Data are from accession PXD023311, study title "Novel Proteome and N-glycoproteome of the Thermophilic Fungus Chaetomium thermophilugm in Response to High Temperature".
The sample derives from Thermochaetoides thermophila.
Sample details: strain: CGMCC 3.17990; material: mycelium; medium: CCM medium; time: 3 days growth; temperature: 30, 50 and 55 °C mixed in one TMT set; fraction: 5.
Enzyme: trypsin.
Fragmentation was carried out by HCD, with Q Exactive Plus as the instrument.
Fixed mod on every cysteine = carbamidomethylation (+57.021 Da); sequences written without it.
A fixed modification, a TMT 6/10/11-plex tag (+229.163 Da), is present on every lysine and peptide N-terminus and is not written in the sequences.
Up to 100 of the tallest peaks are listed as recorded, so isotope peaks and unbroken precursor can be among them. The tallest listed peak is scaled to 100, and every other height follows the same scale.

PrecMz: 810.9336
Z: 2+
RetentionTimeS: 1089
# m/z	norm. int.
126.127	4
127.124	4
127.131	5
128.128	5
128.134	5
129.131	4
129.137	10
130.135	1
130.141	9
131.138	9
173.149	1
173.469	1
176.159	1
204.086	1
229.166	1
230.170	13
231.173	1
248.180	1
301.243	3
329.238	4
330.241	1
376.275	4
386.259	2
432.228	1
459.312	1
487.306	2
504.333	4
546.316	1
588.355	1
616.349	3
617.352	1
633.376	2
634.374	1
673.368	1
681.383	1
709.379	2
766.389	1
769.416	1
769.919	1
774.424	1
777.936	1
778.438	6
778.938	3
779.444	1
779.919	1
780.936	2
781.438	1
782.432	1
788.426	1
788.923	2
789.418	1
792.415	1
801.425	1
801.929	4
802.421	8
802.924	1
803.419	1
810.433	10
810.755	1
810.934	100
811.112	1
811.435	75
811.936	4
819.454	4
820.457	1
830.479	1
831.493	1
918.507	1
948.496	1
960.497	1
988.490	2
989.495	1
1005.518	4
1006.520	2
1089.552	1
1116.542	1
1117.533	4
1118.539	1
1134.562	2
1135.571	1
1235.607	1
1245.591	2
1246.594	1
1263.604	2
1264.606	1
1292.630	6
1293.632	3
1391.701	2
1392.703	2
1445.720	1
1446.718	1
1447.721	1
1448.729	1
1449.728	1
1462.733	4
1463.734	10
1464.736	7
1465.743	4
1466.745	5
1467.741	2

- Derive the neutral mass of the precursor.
  Computed: 1619.853 Da. Method: (m/z − 1.00728) × 2.

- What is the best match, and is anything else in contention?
  #1 VGTEGEWEQK | 0.99

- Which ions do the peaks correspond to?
  376.275 y(1) | 504.333 y(2) | 633.376 y(3) | 819.454 y(4) | 948.496 y(5) | 1005.518 y(6) | 1134.562 y(7) | 1235.607 y(8) | 1292.630 y(9) | 329.238 b(1) | 386.259 b(2) | 487.306 b(3) | 616.349 b(4) | 673.368 b(5) | 988.490 b(7) | 1117.533 b(8) | 1245.591 b(9) | 1116.542 y(7)-H2O | 301.243 a(1) | 459.312 a(3) | 588.355 a(4) | 960.497 a(7) | 801.929 parent-H2O^2+ | 810.934 parent^2+ | 230.170 tag ion | 126.127 reporter | 127.124 reporter | 127.131 reporter | 128.128 reporter | 128.134 reporter | 129.131 reporter | 129.137 reporter | 130.135 reporter | 130.141 reporter | 131.138 reporter | 231.173 tag ion M+1 | 330.241 b(1) M+1 | 617.352 b(4) M+1 | 634.374 y(3) M+1 | 811.435 parent^2+ M+1 | 811.936 parent^2+ M+2 | 820.457 y(4) M+1 | 989.495 b(7) M+1 | 1006.520 y(6) M+1 | 1118.539 b(8) M+1 | 1135.571 y(7) M+1 | 1246.594 b(9) M+1 | 1293.632 y(9) M+1

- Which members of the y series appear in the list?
  y1, y2, y3, y4, y5, y6, y7, y8 and y9.

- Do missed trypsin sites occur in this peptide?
  Zero.

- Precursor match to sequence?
  With a calculated m/z of 810.9353, the error comes to -2.1 ppm.